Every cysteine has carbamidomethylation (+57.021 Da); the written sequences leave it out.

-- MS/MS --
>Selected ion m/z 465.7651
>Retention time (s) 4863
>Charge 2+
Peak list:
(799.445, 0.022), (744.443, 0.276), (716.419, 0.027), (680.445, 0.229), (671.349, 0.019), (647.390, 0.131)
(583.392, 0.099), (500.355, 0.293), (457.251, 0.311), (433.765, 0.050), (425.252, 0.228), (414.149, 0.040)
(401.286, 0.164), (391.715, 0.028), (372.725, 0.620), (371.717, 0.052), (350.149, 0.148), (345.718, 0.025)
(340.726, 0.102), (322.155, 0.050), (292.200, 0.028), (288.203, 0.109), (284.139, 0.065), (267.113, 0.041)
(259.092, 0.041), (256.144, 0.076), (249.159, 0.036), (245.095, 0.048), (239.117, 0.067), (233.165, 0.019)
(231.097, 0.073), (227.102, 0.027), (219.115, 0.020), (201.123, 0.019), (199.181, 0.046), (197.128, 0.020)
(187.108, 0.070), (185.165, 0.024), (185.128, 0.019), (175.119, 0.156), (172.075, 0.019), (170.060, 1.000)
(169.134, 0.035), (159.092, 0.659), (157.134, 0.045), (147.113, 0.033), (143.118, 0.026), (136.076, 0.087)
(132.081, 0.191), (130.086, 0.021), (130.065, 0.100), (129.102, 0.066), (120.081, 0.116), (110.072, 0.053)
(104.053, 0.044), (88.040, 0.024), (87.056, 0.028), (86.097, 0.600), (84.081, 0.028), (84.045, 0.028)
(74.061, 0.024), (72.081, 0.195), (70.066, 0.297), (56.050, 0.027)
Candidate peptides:
  WPM[Oxidation]VILR, probability 99%
Molecular formula: C44H71N11O9S; Monoisotopic mass: 929.5157 Da; Matched intensity: 59%; Bond coverage: 6 of 6; Protein: Phosphoketolase (CNAG_06923, J9VR37); Position in protein: 294-300; Protein's organism: Cryptococcus neoformans; Precursor neutral mass: 929.516 Da
Explained peaks:
70.066 Imm-P
72.081 Imm-V
86.097 Imm-L/I
104.053 Imm-M
159.092 Imm-W
175.119 y1
245.095 int(PM[Oxidation])
256.144 a2
284.139 b2
288.203 y2
340.726 y6-CH4SO 2+
372.725 y6 2+
401.286 y3
433.765 precursor-CH4SO 2+
457.251 precursor-NH3 2+
500.355 y4
583.392 y5-CH4SO
647.390 y5
680.445 y6-CH4SO
744.443 y6

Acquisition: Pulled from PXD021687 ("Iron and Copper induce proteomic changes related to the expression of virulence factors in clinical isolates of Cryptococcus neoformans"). The sample comes from Cryptococcus neoformans VNI. Sample conditions: strain: clinical isolate 2807 (VNI); material: cytoplasmic protein extract of yeast cells; medium: minimal medium. The proteins had been digested by trypsin. Mass spectrometer: Q Exactive HF.